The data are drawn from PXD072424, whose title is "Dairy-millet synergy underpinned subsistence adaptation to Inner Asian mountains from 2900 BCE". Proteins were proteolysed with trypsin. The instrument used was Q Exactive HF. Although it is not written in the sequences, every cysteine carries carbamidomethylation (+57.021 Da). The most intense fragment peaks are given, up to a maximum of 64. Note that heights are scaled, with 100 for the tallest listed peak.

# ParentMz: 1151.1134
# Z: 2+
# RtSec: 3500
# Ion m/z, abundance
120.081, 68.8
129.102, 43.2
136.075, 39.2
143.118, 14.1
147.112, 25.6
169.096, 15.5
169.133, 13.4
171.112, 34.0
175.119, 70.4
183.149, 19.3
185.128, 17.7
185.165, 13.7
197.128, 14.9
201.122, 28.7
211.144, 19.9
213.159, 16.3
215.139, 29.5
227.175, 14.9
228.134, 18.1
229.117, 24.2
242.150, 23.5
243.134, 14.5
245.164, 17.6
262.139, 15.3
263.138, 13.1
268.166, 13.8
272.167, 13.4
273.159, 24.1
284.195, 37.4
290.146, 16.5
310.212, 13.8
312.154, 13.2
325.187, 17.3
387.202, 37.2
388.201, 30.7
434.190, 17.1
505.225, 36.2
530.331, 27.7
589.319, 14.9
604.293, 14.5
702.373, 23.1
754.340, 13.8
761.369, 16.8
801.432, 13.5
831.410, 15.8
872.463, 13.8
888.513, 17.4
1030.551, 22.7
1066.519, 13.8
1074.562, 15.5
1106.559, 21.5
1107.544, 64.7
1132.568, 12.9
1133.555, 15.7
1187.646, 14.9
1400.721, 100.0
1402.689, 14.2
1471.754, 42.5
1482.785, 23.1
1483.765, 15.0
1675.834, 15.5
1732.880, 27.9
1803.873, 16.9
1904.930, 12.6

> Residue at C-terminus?
Arginine (R)

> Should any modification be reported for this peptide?
None to report.

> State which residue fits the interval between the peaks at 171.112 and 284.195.
Gap of 113.083 observed, consistent with residue mass 113.084 for leucine or isoleucine (L/I).

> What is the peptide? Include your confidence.
VALLTAGGFAPCLSAAVGDLIER
Est. probability: 99%

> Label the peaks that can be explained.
{"1400.721": "y13", "175.119": "y1", "120.081": "imm. F", "1471.754": "y14", "284.195": "b3", "171.112": "b2", "1732.880": "y17", "530.331": "y4", "242.150": "internal AAV", "1482.785": "b16-18", "702.373": "y6", "1030.551": "y10", "228.134": "internal AVG", "1803.873": "y18", "1675.834": "y16", "143.118": "a2", "801.432": "y7", "1904.930": "y19"}

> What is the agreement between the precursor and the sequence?
The mass error is -3.3 ppm, as the calculated m/z is 1151.1172.

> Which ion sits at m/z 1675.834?
It is y16 at m/z 1675.834: the last 16 residues (GFAPCLSAAVGDLIER), charge 1+.

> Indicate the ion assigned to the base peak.
Assignment for m/z 1400.721: y13, i.e. the last 13 residues (PCLSAAVGDLIER), charge 1+.